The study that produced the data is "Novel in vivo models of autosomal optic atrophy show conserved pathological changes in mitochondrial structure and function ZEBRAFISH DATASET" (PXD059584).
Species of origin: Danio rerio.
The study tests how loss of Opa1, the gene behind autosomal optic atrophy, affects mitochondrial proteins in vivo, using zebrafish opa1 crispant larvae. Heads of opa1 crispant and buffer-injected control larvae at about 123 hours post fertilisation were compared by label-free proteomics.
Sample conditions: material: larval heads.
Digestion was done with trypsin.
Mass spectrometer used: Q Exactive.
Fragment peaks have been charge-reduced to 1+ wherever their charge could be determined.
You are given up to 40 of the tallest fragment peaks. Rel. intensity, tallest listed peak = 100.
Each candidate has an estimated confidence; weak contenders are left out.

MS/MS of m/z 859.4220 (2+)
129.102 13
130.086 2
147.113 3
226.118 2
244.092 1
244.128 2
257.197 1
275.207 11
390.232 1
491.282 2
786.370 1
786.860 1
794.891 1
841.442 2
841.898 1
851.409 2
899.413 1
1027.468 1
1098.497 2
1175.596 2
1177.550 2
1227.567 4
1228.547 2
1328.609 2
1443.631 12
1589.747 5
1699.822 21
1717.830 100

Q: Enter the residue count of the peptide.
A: 15 residues.

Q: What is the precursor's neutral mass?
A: Neutral mass = 2 × (m/z − 1.00728) = 1716.829 Da.

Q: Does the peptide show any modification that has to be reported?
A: No, none to report.

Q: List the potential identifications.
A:
1. ENALDRAEQAETDKK (99%)

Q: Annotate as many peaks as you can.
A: y1-H2O (129.10), y1-NH3 (130.09), y1 (147.11), b2 (244.09), y2-H2O (257.20), y2 (275.21), y3 (390.23), y4 (491.28), b14++ (786.37), y14++ (794.89), b8 (899.41), b9 (1027.47), b10 (1098.50), y10 (1175.60), b11 (1227.57), b12 (1328.61), b13 (1443.63), p (1717.83)